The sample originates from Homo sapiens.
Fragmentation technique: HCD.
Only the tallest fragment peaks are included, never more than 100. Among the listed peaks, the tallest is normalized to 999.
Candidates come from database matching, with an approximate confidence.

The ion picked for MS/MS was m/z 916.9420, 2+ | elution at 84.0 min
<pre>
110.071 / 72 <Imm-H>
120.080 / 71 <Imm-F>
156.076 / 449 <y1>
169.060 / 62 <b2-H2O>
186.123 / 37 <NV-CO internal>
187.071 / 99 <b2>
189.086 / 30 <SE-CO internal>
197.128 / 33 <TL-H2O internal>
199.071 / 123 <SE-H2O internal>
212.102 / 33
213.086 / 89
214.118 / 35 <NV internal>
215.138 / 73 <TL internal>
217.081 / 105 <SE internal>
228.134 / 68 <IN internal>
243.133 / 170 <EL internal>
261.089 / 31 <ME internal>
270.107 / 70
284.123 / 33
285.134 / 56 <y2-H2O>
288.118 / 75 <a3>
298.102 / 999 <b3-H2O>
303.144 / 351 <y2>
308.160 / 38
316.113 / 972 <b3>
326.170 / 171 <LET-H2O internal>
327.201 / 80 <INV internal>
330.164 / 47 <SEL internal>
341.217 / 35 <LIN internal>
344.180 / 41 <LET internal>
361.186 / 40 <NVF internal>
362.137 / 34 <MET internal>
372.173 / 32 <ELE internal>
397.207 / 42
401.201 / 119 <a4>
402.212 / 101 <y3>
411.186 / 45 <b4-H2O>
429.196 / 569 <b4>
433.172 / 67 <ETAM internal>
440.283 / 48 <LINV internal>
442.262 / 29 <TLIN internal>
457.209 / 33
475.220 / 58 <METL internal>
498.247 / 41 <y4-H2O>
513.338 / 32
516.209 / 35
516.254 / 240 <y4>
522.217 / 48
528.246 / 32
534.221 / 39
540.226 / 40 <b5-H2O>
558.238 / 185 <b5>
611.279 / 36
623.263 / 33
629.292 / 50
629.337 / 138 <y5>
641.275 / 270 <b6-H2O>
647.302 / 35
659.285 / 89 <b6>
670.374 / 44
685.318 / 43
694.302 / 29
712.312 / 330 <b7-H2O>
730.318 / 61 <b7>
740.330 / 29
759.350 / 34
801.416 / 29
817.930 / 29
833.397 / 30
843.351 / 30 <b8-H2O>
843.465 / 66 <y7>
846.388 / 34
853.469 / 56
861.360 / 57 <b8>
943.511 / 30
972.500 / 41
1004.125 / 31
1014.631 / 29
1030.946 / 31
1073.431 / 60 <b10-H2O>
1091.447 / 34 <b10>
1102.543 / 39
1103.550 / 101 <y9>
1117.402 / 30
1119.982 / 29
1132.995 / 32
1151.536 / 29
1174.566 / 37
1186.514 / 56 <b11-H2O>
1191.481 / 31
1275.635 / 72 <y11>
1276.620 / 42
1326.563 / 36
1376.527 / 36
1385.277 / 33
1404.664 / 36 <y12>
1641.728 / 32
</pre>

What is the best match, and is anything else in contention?
[+42.0106]-GSELETAMETLINVFH 0.99

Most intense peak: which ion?
The ion b3-H2O gives the peak at m/z 298.102; it corresponds to the first 3 residues (GSE), charge 1+ after loss of water.